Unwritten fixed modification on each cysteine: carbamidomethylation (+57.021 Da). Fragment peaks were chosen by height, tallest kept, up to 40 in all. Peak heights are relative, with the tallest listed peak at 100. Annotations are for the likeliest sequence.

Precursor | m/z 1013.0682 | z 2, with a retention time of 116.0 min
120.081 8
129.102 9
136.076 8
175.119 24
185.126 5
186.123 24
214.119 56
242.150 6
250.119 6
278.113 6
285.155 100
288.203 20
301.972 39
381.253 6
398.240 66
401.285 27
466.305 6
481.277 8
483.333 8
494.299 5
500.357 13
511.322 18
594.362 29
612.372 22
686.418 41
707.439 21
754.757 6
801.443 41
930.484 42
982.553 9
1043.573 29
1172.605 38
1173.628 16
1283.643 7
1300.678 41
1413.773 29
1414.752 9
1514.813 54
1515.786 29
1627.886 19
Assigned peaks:
| m/z | ion |
|---|---|
| 175.119 | y1 |
| 288.203 | y2 |
| 401.285 | y3 |
| 500.357 | y4 |
| 686.418 | y6 |
| 801.443 | y7 |
| 930.484 | y8 |
| 1043.573 | y9 |
| 1172.605 | y10 |
| 1300.678 | y11 |
| 1413.773 | y12 |
| 1514.813 | y13 |
| 1627.886 | y14 |
| 214.119 | b2 |
| 285.155 | b3 |
| 398.240 | b4 |
| 511.322 | b5 |
| 612.372 | b6 |
| 982.553 | b9 |
| 483.333 | y4-17 |
| 1283.643 | y11-17 |
| 494.299 | b5-17 |
| 594.362 | b6-18 |
| 707.439 | b7-18 |
| 186.123 | a2 |
| 185.126 | internal-AL |
| 242.150 | internal-LQ |
Peptide: NVALLTLQELEN(deam)GEVLLR, probability 99%
PTMs: deamidation on N12 | Formula: C89H153N23O30 | Theoretical neutral mass: 2024.1154 Da | Matched intensity: 84% | Measured neutral mass: 2024.122 Da

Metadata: Sample: Arabidopsis thaliana. The protein sample was treated with trypsin for digestion. Acquired on Q Exactive HF with HCD.